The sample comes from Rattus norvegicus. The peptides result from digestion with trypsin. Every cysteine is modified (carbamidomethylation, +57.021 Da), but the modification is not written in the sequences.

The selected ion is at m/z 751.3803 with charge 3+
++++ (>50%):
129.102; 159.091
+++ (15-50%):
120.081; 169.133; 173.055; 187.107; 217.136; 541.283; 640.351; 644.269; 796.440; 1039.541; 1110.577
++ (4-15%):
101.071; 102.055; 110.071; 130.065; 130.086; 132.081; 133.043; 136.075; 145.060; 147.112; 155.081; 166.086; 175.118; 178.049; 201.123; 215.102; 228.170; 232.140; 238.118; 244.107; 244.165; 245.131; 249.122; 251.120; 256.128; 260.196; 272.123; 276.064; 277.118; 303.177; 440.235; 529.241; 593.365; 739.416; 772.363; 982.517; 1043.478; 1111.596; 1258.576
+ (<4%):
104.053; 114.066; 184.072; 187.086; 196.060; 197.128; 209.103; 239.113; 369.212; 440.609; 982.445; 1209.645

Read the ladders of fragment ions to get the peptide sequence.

Given a precursor m/z of 751.3803 and a charge of 3+, the neutral mass equals 2251.119 Da.

Stepping through the y ions from the C-terminus, beginning from water plus a proton (19.018):
y1 175.118: +156.100 = R
y2 232.140: +57.022 = G
y3 303.177: +71.037 = A
y4 440.235: +137.058 = H
y5 541.283: +101.048 = T
y6 640.351: +99.068 = V
y7 739.416: +99.065 = V
y8 796.440: +57.024 = G
y9 982.517: +186.077 = W
y10 1039.541: +57.024 = G
y11 1110.577: +71.036 = A
y12 1209.645: +99.068 = V
The gap from the last y ion to the whole peptide (MH+) is 1042.48, which corresponds to a stretch that the mass alone does not identify

b series, read from the N-terminus, beginning at a proton (1.007):
b? 173.055: +172.048 = a gap that may be D + G (this step gives no order)
b? 272.123: +99.068 = V
b? 1043.478: +771.355 = a stretch that the mass alone does not identify

So far the sequence reads (172.048 Da)V(771.355 Da)VAGWGVVTHAGR, with masses in place of the unread parts.

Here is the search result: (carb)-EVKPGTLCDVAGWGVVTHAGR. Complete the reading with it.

Gap 172.048 -> (carb)-E (172.048)
Gap 771.355 -> KPGTLC(cam)D (771.359)
Total: 2251.117 Da calculated, 2251.119 Da from the precursor.

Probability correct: 90%
Peak annotations: y1 +R = 175.118, y2 +G = 232.140, y3 +A = 303.177, y4 +H = 440.235, y5 +T = 541.283, y6 +V = 640.351, y7 +V = 739.416, y8 +G = 796.440, y9 +W = 982.517, y10 +G = 1039.541, y11 +A = 1110.577, y12 +V = 1209.645, b1 +(carb)-E = 173.055, b2 +V = 272.123, b9 = 1043.478, a1 = 145.060, internal PGT-H2O = 238.118, internal PGT = 256.128, internal PGTL = 369.212, internal PGTLC = 529.241, internal PGTLCD = 644.269, imm. E = 102.055, imm. H = 110.071, imm. C(cam) = 133.043, imm. W = 159.091